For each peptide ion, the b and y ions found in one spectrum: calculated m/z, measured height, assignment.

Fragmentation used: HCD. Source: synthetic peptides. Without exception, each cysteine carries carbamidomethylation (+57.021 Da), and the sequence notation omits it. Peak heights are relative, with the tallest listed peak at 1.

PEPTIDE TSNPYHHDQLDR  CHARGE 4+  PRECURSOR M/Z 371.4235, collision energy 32
175.12 [0.663](y1) 189.09 [0.070](b2) 290.15 [0.380](y2) 303.13 [0.040](b3) 392.19 [0.562](y6^2)
394.19 [0.279](y9^3) 403.23 [0.366](y3) 460.72 [1.000](y7^2) 461.21 [0.565](y11^3) 531.29 [0.448](y4)
542.25 [0.299](y8^2) 590.78 [0.460](y9^2) 646.32 [0.635](y5) 783.37 [0.896](y6) 920.43 [0.194](y7)
1083.50 [0.034](y8)

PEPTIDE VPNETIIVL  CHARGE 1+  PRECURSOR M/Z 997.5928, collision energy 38
197.13 [0.424](b2) 231.17 [0.055](y2) 311.17 [0.335](b3) 440.21 [1.000](b4) 541.26 [0.837](b5)
654.35 [0.343](b6) 767.43 [0.053](b7)

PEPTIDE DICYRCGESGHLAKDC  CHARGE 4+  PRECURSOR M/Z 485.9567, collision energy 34
179.05 [0.940](y1) 229.12 [0.117](b2) 294.08 [0.167](y2) 303.65 [0.008](y5^2) 372.18 [0.228](y6^2)
389.15 [0.014](b3) 400.69 [0.066](y7^2) 422.17 [0.121](y3) 444.21 [0.139](y8^2) 463.19 [0.018](b7^2)
463.87 [0.057](y12^3) 493.21 [0.282](y4) 518.23 [0.312](y13^3) 537.24 [0.031](y10^2) 571.57 [1.000](y14^3)
606.29 [0.228](y5) 609.26 [0.019](y15^3) 617.25 [0.015](y11^2) 695.30 [0.014](y12^2) 743.35 [0.025](y6)
760.32 [0.008](b13^2) 776.84 [0.043](y13^2) 800.37 [0.014](y7) 887.40 [0.011](y8)